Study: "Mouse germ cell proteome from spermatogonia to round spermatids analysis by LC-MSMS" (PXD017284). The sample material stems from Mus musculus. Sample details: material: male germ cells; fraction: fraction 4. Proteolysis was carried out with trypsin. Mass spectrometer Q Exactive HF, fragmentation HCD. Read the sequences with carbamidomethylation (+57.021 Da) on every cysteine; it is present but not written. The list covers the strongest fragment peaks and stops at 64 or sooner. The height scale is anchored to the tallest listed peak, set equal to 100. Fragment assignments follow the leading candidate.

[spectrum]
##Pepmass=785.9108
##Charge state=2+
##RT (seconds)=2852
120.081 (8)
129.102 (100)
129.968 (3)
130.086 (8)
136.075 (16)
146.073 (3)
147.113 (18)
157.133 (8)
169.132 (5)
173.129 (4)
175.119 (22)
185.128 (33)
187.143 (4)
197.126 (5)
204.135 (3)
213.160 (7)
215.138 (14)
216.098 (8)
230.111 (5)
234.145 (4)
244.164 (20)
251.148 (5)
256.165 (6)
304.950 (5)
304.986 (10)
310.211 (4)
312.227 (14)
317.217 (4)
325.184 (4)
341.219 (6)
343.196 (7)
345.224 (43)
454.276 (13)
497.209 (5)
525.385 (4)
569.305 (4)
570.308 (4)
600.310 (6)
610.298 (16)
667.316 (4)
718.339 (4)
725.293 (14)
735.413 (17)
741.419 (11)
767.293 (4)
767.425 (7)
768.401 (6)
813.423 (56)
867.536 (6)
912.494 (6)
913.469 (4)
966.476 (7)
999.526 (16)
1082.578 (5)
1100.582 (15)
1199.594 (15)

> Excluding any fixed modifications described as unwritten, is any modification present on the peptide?
Nope.

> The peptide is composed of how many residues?
15 residues in total.

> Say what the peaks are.
147.113 = y1+ | 204.135 = y2+ | 317.217 = y3+ | 454.276 = y4+ | 569.305 = y5+ | 813.423 = y7+ | 912.494 = y8+ | 999.526 = y9+ | 1100.582 = y10+ | 185.128 = b2+ | 256.165 = b3+ | 343.196 = b4+ | 129.102 = y1-H2O+ | 130.086 = y1-NH3+ | 325.184 = b4-H2O+ | 157.133 = a2+ | 230.111 = int AAS | 610.298 = int PFDHL | 667.316 = int PFDHLG | 120.081 = F immonium

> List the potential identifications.
LAASQTSVPFDHLGK (99%)